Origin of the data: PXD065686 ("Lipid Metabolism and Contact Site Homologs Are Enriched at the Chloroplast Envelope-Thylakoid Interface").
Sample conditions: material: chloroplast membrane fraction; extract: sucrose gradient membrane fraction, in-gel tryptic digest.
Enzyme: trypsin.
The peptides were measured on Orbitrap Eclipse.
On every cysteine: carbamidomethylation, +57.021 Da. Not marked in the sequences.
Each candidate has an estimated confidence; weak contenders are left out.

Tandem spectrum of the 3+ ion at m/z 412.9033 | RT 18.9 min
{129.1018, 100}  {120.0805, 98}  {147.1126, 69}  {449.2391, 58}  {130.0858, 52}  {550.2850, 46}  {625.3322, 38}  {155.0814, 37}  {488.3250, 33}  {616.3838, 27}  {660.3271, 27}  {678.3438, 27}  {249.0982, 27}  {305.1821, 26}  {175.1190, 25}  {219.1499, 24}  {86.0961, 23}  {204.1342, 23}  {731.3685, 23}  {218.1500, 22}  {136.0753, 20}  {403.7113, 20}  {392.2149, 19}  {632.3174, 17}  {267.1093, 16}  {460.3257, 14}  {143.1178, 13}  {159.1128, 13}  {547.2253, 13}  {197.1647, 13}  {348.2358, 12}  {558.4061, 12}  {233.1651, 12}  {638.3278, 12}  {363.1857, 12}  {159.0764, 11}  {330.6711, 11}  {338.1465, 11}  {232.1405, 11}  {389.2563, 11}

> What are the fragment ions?
147.1126	y1
204.1342	y2
305.1821	y3
392.2149	y4
449.2391	y5
550.2850	y6
678.3438	y8
389.2563	b3
488.3250	b4
616.3838	b6
129.1018	y1-H2O
130.0858	y1-NH3
660.3271	y8-H2O
330.6711	y8-H2O++
731.3685	y9-H2O
159.0764	internal TG
86.0961	immonium L/I
120.0805	immonium F

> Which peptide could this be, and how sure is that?
KIFVAGATGSTGK
Confidence: near certain

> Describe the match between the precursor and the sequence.
The error is +0.6 ppm, given a calculated m/z of 412.9031.